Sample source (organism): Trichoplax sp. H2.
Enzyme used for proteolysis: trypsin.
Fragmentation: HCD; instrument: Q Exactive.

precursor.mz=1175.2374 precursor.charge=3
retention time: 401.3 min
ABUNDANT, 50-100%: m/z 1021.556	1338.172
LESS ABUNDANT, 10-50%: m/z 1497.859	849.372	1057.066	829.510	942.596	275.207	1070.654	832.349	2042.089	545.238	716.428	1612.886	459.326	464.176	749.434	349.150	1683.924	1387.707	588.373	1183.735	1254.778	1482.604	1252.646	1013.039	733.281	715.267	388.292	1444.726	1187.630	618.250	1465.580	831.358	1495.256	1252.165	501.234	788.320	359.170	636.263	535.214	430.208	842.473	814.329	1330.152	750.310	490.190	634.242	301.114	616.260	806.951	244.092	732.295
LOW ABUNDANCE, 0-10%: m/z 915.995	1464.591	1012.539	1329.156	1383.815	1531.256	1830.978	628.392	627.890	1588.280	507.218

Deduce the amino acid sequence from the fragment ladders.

Precursor record: m/z 1175.2374 | charge 3+ | neutral mass 3522.690 Da.

Take water plus a proton (19.018) as the start and read the y series from the C-terminus:
y2 275.207: +256.189 = maybe K + K
y3 388.292: +113.085 = L/I
y4 459.326: +71.034 = A
y5 588.373: +129.047 = E
y6 716.428: +128.055 = Q
y7 829.510: +113.082 = L/I
y8 942.596: +113.086 = L/I
y9 1070.654: +128.058 = Q
y10 1183.735: +113.081 = L/I
y11 1254.778: +71.043 = A
y12 1383.815: +129.037 = E
y(n) 1497.859: +114.044 = maybe N, or G + G
y(n) 1612.886: +115.027 = D
y(n) 1683.924: +71.038 = A
y(n) 1830.978: +147.054 = F
y(n) 2042.089: +211.111 = maybe N + P; order not shown
What is left from the last y ion to MH+: 1481.61 = a gap that this step does not resolve

b series, reading in from the N-terminus, initial value a proton (1.007):
b(n) 349.150: +348.143 = a gap that this step does not resolve
b(n) 464.176: +115.026 = D
b(n) 535.214: +71.038 = A
b(n) 636.263: +101.049 = T
b(n) 750.310: +114.047 = N
b(n) 849.372: +99.062 = V
b(n) 1482.604: +633.232 = a gap that this step does not resolve

The steps fix [348.143]DATNV[633.232][211.111]FAD[114.044]EALQLLQEAL[256.189], where a mass stands for residues that they leave open. L is written for L/I.

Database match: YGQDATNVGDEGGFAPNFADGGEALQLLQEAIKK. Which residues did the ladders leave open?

- YGQ: calculated 348.143, observed 348.143
- GDEGGFA: calculated 633.239, observed 633.232
- PN: calculated 211.096, observed 211.111
- GG: calculated 114.043, observed 114.044
- KK: calculated 256.190, observed 256.189
Peptide mass: 3522.690 Da (calculated).

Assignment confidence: 98%
Interpreted peaks:
m/z 1021.56: y_19++
m/z 1338.17: y_26++
m/z 1497.86: y_14
m/z 849.37: b_8
m/z 1057.07: y_20++
m/z 829.51: y_7
m/z 942.60: y_8
m/z 275.21: y_2
m/z 1070.65: y_9
m/z 832.35: b_8-NH3
m/z 2042.09: y_19
m/z 545.24: int PNFAD
m/z 716.43: y_6
m/z 1612.89: y_15
m/z 459.33: y_4
m/z 464.18: b_4
m/z 749.43: y_14++
m/z 349.15: b_3
m/z 1683.92: y_16
m/z 1387.71: y_27++
m/z 588.37: y_5
m/z 1183.74: y_10
m/z 1254.78: y_11
m/z 1482.60: b_15
m/z 1013.04: y_19-NH3++
m/z 733.28: b_7-NH3
m/z 388.29: y_3
m/z 1444.73: y_28++
m/z 1187.63: y_23++
m/z 618.25: b_6-H2O
m/z 1465.58: b_15-NH3
m/z 831.36: b_8-H2O
m/z 1495.26: y_29++
m/z 1252.17: y_24++
m/z 359.17: int PNF
m/z 636.26: b_6
m/z 535.21: b_5
m/z 430.21: int FAPN
m/z 842.47: y_16++
m/z 750.31: b_7
m/z 301.11: int GQD
m/z 806.95: y_15++
m/z 244.09: int QD
m/z 732.30: b_7-H2O
m/z 916.00: y_17++
m/z 1464.59: b_15-H2O
m/z 1012.54: y_19-H2O++
m/z 1329.16: y_26-H2O++
m/z 1383.82: y_12
m/z 1830.98: y_17
m/z 628.39: y_11++ isotope
m/z 627.89: y_11++
m/z 1588.28: y_31++
m/z 507.22: a_5